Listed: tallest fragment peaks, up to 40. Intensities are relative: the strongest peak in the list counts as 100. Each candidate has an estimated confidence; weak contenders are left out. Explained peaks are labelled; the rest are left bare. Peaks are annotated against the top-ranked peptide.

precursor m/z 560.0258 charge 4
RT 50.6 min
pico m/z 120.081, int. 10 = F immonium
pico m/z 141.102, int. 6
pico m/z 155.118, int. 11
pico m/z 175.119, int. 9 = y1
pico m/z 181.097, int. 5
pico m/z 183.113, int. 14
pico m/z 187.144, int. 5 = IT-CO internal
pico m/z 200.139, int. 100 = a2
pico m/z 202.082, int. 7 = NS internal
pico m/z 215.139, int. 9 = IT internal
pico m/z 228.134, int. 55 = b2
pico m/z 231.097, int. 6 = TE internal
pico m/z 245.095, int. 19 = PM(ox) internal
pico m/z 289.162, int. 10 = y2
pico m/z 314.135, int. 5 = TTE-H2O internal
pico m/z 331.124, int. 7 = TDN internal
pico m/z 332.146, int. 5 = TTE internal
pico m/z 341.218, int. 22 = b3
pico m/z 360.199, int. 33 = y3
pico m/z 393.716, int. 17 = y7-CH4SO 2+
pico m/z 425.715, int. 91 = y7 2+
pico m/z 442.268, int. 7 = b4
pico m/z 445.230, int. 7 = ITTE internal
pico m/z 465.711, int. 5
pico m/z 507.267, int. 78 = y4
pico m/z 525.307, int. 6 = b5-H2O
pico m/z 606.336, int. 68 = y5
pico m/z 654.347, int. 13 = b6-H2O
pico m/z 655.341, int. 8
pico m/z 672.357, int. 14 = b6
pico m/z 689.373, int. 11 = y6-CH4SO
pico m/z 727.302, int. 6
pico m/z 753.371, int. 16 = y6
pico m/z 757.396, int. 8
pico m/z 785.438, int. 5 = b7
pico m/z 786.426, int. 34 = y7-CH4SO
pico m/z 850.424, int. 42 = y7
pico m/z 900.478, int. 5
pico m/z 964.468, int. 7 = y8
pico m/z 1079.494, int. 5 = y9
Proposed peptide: NIITTELNSATDNPM(ox)VFANR
Reliability: confident
Chemical formula: C94H153N27O34S
Mass error: -2.4 ppm
Explained intensity: 91%
Protein match: Histidine ammonia-lyase (HAL, P42357)
Order taken from the database: N1-I2, T5-E6, N8-T11

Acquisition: The sample is from Homo sapiens. Protease used: trypsin. The fragments were produced by HCD.